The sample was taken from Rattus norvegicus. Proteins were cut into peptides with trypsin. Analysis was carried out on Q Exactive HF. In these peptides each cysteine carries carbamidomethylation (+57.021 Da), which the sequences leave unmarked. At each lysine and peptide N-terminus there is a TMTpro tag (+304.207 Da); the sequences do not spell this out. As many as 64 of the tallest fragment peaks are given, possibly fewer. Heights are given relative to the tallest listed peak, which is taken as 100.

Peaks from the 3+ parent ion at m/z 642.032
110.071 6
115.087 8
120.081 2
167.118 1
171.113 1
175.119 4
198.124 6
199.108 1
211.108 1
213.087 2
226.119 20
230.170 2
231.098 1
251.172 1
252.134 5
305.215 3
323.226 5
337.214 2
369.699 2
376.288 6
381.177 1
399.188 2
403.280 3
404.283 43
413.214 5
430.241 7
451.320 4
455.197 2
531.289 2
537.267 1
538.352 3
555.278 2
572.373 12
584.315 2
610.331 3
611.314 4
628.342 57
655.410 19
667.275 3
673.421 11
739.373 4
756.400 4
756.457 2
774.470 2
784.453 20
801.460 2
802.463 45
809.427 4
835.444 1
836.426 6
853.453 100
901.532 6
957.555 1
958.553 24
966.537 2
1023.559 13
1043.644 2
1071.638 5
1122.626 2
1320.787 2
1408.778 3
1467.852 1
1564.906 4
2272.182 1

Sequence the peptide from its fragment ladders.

The precursor ion (m/z 642.032, charge 3+) has a neutral mass of 1923.074 Da.

Beginning at water plus a proton (19.018), read the y ions from the C-terminus:
y1 175.119: +156.101 = R
y ion 430.241: +255.122 = an unread stretch
y ion 531.289: +101.048 = T
y ion 628.342: +97.053 = P
y ion 756.400: +128.058 = Q
y ion 853.453: +97.053 = P
y ion 966.537: +113.084 = L/I
y ion 1023.559: +57.022 = G
y ion 1122.626: +99.067 = V
MH+ minus the last y ion: 801.46 = an unread stretch

b series, read from the N-terminus, starting from a proton (1.007):
b1 404.283: +403.276 = V with the terminal +304.21
b3 572.373: +168.090 = possibly A + P (order not shown)
b4 673.421: +101.048 = T
b5 802.463: +129.042 = E
b6 901.532: +99.069 = V
b7 958.553: +57.021 = G
b8 1071.638: +113.085 = L/I

These singly charged ions give only part of the sequence: V<168.090>TEVGLPQPT<255.122>R. I and L are not distinguished.

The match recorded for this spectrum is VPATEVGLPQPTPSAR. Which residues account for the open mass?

The gap of 168.090 is PA, calculated 168.090.
The gap of 255.122 is PSA, calculated 255.122.
Calculated mass 1923.075 Da; observed 1923.074 Da.

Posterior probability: 0.99
Labelled peaks: {"internal GL": 171.113, "y1": 175.119, "internal PQ-CO": 198.124, "internal PT": 199.108, "internal TE-H2O": 213.087, "internal PQ": 226.119, "internal TE": 231.098, "whole tag": 305.215, "y7-H2O²⁺": 369.699, "a1": 376.288, "internal PATE": 399.188, "b1": 404.283, "y4-NH3": 413.214, "y4": 430.241, "y5": 531.289, "internal PATEVG": 555.278, "b3": 572.373, "y6-H2O": 610.331, "y6-NH3": 611.314, "y6": 628.342, "b4-H2O": 655.410, "b4": 673.421, "y7-NH3": 739.373, "y7": 756.400, "a5": 774.470, "b5-H2O": 784.453, "b5": 802.463, "y8-H2O": 835.444, "y8-NH3": 836.426, "y8": 853.453, "b6": 901.532, "b7": 958.553, "y9": 966.537, "y10": 1023.559, "a8": 1043.644, "b8": 1071.638, "y11": 1122.626}